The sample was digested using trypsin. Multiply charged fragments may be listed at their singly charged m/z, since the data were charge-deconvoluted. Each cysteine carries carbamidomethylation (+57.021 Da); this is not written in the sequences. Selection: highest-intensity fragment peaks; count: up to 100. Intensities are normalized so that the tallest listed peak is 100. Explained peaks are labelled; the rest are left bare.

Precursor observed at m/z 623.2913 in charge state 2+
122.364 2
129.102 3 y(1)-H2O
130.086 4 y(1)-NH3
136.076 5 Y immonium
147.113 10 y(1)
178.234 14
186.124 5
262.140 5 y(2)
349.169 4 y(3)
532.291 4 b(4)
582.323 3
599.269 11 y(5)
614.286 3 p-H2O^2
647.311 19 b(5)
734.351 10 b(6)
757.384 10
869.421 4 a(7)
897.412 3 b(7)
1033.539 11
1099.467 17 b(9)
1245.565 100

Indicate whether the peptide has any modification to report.
Yes. To report: deamidation on N5.

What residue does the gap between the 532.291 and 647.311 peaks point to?
Taking the difference yields 115.020, in agreement with asparagine (N) with deamidation, residue mass 115.027.

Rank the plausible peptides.
FRVEN[+0.9840]SYSDK (near certain, 99%)

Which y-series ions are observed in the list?
y1, y2, y3 and y5.